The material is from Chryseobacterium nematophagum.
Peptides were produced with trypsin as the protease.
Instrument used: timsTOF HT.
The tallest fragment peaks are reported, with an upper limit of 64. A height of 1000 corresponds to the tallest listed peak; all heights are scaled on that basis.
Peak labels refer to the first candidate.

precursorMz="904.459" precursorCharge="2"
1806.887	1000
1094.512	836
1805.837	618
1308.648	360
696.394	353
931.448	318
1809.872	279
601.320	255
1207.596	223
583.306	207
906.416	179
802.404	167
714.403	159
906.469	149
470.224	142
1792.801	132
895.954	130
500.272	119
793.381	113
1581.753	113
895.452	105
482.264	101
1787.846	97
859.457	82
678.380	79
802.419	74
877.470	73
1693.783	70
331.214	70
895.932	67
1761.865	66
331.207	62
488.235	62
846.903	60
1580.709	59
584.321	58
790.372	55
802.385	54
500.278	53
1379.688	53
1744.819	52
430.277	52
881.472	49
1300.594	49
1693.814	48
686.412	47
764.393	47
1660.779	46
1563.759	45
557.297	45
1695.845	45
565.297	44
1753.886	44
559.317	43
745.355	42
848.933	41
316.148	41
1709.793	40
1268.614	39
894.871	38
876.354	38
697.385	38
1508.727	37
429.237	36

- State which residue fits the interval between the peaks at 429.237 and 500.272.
  The match is alanine (A): gap 71.035, residue mass 71.037.

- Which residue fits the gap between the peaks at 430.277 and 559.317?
  The peaks are 129.040 apart, matching glutamate (E) with residue mass 129.043.

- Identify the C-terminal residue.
  Arginine (R).

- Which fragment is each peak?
  y3 331.207; y4 430.277; y5 559.317; y7 802.404; y8 931.448; y9 1094.512; y10 1207.596; y11 1308.648; y12 1379.688; y14 1581.753; b4 429.237; b5 500.272; b6 601.320; b7 714.403; b8 877.470; y14-H2O 1563.759; b5-H2O 482.264; b6-H2O 583.306; b7-H2O 696.394; b8-H2O 859.457; a7 686.412; parent-H2O²⁺ 895.452; parent-NH3²⁺ 895.954; int. IDS 316.148

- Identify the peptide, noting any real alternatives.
  LIDSATIYENEEVVGR, 0.99

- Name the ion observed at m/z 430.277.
  m/z 430.277 is due to y4, that is, the last 4 residues (VVGR), charge 1+.

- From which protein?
  Aldo/keto reductase (D1632_09640, A0A3M7LCY4), residues 41 to 56; the same sequence is also encoded elsewhere (other genes: 1).

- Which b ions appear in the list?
  b4, b5, b6, b7 and b8.